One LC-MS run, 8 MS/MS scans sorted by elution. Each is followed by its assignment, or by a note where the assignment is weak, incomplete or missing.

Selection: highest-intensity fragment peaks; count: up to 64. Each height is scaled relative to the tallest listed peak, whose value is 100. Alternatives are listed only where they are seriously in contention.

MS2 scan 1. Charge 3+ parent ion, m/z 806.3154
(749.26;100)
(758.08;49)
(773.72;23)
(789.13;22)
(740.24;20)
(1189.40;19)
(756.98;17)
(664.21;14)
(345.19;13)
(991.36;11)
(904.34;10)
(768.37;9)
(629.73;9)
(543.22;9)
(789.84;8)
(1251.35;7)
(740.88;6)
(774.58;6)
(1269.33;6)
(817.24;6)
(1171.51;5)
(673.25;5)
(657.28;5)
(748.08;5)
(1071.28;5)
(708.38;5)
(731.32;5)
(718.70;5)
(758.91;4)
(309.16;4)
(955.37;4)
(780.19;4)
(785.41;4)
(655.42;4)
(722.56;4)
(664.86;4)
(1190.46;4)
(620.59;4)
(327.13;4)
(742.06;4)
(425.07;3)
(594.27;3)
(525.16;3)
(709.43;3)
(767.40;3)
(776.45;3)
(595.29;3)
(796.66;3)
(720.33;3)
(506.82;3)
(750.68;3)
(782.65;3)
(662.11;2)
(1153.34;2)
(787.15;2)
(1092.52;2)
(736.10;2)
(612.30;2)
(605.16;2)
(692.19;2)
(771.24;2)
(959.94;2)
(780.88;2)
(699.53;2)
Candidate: unassigned

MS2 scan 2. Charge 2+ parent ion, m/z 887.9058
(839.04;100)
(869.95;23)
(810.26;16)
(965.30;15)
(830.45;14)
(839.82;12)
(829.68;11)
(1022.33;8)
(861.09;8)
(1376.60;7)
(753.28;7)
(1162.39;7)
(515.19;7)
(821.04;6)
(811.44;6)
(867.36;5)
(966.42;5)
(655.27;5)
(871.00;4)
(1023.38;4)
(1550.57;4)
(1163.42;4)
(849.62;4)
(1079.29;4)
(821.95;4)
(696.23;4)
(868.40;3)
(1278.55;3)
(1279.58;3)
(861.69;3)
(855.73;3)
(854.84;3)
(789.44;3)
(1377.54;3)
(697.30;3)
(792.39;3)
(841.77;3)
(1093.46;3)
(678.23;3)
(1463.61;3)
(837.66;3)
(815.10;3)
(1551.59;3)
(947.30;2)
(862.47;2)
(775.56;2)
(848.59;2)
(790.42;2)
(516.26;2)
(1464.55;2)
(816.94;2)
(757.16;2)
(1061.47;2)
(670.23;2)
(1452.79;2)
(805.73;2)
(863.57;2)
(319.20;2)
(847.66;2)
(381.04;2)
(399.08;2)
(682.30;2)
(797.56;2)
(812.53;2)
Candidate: SHSSPSLNPDAS[Phospho]PVTAK
Chance of being right: 0.99
Bond coverage: 8 of 16; Protein: PH and SEC7 domain-containing protein 3 (Psd3, Q2PFD7); Species: Mus musculus; Stretches of unproven order: S1-H2, P5-L7, P9-D10, P13-K17
Labelled peaks: 381.04 -> b4-H2O, 399.08 -> b4, 515.19 -> y5, 516.26 -> y5+i, 655.27 -> y7-H3PO4, 678.23 -> b7-H2O, 682.30 -> y6, 696.23 -> b7, 753.28 -> y7, 792.39 -> b8-H2O, 810.26 -> b8, 811.44 -> b8+i, 839.04 -> precursor-H3PO4(2+), 867.36 -> y9-H3PO4, 947.30 -> y9-H2O, 965.30 -> y9, 966.42 -> y9+i, 1022.33 -> b10, 1023.38 -> b10+i, 1079.29 -> y10, 1093.46 -> b11, 1162.39 -> b12-H3PO4, 1163.42 -> b12-H3PO4+i, 1278.55 -> y13-H3PO4, 1376.60 -> y13, 1377.54 -> y13+i, 1463.61 -> y14, 1464.55 -> y14+i, 1550.57 -> y15, 1551.59 -> y15+i

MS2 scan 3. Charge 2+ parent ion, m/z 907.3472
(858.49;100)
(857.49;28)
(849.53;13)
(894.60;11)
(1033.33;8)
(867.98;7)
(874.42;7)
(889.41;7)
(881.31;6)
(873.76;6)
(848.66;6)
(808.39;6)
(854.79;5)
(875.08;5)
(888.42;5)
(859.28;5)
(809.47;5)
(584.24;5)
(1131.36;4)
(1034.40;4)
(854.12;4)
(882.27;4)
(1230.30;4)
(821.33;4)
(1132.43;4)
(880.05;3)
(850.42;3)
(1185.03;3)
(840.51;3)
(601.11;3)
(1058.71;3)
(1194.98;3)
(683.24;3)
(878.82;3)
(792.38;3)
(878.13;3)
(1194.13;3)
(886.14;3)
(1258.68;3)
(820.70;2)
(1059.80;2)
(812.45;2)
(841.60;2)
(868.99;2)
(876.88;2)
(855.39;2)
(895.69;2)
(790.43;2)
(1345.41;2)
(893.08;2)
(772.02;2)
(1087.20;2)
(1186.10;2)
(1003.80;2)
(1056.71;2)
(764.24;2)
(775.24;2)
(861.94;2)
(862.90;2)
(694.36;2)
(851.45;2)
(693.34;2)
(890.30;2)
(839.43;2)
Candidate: none found

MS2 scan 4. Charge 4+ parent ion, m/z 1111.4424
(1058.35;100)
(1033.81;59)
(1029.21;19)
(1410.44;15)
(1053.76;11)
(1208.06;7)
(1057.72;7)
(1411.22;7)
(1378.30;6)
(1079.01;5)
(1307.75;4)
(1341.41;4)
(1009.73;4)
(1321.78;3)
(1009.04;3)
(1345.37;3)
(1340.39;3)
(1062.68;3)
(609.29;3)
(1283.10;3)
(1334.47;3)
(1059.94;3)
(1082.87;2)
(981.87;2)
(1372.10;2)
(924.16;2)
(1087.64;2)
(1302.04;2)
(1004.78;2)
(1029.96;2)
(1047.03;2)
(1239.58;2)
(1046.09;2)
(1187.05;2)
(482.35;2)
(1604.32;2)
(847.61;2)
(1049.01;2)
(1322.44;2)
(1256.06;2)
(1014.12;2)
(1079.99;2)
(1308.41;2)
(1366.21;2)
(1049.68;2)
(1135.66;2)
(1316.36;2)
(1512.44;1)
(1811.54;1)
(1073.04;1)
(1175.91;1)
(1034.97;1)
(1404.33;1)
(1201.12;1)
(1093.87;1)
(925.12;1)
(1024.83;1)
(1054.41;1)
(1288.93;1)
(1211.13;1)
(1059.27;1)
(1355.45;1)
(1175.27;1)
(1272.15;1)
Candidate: none found

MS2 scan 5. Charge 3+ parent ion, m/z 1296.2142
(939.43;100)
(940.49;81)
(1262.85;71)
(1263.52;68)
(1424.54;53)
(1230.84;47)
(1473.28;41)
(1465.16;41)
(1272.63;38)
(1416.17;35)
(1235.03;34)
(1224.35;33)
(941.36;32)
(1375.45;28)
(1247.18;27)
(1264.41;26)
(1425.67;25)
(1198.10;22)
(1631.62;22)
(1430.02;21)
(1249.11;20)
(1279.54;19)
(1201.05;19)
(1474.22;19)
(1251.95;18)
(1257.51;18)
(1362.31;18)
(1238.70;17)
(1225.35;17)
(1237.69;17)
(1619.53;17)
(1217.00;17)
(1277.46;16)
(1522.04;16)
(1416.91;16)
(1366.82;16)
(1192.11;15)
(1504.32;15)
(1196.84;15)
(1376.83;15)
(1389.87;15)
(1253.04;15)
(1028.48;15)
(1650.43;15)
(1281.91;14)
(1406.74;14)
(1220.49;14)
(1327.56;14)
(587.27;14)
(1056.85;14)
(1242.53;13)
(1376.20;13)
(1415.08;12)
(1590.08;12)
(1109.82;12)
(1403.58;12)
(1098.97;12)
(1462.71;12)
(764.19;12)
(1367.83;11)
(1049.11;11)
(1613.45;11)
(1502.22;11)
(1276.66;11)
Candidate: no reliable match

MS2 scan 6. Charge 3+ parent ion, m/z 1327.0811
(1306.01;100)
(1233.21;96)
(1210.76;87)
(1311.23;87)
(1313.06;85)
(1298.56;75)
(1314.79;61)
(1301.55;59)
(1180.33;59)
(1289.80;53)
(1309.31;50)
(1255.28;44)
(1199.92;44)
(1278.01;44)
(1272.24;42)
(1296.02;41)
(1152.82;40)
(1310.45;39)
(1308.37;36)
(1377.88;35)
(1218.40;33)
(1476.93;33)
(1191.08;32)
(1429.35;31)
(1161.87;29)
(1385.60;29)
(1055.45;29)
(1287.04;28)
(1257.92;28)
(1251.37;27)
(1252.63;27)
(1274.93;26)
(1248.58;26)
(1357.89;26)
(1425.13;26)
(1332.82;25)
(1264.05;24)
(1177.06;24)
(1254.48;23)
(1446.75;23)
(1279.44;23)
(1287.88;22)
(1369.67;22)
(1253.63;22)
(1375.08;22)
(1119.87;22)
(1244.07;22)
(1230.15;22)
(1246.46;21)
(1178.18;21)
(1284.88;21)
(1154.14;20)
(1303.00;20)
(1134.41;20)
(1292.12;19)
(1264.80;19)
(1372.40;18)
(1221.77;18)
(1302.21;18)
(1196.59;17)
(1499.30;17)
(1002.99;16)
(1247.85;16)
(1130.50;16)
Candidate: no peptide assigned

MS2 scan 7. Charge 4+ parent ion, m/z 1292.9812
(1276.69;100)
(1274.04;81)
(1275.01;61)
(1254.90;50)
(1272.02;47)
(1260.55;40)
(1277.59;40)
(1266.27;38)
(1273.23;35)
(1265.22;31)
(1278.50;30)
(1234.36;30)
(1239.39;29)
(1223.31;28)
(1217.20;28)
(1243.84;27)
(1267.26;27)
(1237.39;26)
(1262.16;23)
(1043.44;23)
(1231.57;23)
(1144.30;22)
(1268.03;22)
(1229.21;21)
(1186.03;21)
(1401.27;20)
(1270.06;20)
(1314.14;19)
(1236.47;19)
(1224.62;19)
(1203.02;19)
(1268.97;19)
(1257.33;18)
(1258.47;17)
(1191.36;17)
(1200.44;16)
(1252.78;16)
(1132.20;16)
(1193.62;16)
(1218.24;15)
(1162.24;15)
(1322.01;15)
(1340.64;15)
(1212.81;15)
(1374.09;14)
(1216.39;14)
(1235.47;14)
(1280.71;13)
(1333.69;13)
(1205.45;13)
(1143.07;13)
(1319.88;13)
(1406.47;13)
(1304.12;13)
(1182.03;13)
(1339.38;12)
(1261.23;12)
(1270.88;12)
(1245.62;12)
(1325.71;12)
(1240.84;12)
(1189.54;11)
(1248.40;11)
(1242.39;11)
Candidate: none found

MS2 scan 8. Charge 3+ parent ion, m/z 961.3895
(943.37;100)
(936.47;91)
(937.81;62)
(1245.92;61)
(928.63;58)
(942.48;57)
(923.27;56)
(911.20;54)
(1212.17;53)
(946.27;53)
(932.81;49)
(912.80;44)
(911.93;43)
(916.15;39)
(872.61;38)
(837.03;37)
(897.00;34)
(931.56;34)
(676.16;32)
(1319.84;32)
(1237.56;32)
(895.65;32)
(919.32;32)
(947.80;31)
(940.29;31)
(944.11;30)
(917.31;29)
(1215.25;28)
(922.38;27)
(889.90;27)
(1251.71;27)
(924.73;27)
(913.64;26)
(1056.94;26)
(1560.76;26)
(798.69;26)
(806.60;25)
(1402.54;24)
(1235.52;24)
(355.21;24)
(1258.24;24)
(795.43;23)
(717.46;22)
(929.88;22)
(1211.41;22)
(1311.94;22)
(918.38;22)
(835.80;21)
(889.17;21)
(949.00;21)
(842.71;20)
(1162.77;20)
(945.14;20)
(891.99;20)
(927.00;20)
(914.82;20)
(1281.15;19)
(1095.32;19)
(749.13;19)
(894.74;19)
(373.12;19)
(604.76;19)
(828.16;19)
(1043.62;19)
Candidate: unidentified

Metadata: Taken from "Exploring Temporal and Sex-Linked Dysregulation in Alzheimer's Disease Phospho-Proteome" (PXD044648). The sample originates from Mus musculus. Global hippocampal phosphoproteome profiling of the 5XFAD familial Alzheimer's disease mouse model versus wild-type mice across three ages (three, six and nine months) with equal numbers of males and females. These runs belong to the nine-month time point. Hippocampus lysed in 2% SDS with protease/phosphatase inhibitors, FASP digestion with LysC/trypsin, C18 desalting, TiO2 phosphopeptide enrichment; 300 ng injected, randomized; NanoAcquity UPLC with Orbitrap Elite LC-MS/MS. Sample details: material: hippocampus; time: 9 months of age; extract: TiO2-enriched phosphopeptides. The protein sample was treated with trypsin for digestion. MS2 spectra: CID, acquired on LTQ Orbitrap Elite. The fragment scans are low resolution (about ±0.5 m/z).